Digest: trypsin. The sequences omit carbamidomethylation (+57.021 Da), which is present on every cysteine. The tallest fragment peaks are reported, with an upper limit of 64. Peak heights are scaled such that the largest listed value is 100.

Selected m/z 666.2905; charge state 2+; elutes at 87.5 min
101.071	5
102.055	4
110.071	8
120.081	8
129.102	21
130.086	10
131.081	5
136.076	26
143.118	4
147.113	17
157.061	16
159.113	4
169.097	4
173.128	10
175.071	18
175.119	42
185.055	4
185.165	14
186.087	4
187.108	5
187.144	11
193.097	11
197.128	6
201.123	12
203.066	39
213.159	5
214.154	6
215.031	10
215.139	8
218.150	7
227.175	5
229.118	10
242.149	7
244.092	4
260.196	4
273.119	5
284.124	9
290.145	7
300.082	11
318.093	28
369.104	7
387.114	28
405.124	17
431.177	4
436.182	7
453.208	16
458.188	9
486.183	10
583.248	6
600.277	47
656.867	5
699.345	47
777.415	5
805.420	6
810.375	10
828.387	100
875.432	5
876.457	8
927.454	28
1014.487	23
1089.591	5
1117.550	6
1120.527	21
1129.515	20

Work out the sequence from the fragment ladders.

In neutral form, the 2+ precursor at m/z 666.2905 has a mass of 1330.566 Da.

y fragments, read from the C-terminus, starting with one water and one proton (19.018):
y1 175.119: +156.101 = R
y2 290.145: +115.026 = D
y3 453.208: +163.063 = Y
y4 600.277: +147.069 = F
y5 699.345: +99.068 = V
y6 828.387: +129.042 = E
y7 927.454: +99.067 = V
y8 1014.487: +87.033 = S
y9 1129.515: +115.028 = D
From the final y ion to the whole peptide (MH+): 202.06 = possibly A + M, or D + S (order not shown)

b-ion ladder, read starting at the N-terminus, from a single proton (1.007):
b2 203.066: +202.059 = possibly A + M, or D + S (order not shown)
b3 318.093: +115.027 = D
b4 405.124: +87.031 = S

Result: <gap 202.059>DSVEVFYDR, incomplete where a mass is shown.

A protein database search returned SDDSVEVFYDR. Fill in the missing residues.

202.059 = SD (calculated 202.059)
The whole peptide comes to 1330.568 Da, against 1330.566 measured.

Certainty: 99%
Ions assigned: 102.055 is imm(E) | 120.081 is imm(F) | 136.076 is imm(Y) | 159.113 is internal SV-CO | 169.097 is internal SV-H2O | 175.071 is a2 | 175.119 is y1 | 185.055 is b2-H2O | 187.108 is internal SV | 201.123 is internal VE-CO | 203.066 is b2 | 229.118 is internal VE | 273.119 is y2-NH3 | 290.145 is y2 | 300.082 is b3-H2O | 318.093 is b3 | 387.114 is b4-H2O | 405.124 is b4 | 431.177 is internal DSVE | 436.182 is y3-NH3 | 453.208 is y3 | 486.183 is b5-H2O | 583.248 is y4-NH3 | 600.277 is y4 | 699.345 is y5 | 810.375 is y6-H2O | 828.387 is y6 | 927.454 is y7 | 1014.487 is y8 | 1129.515 is y9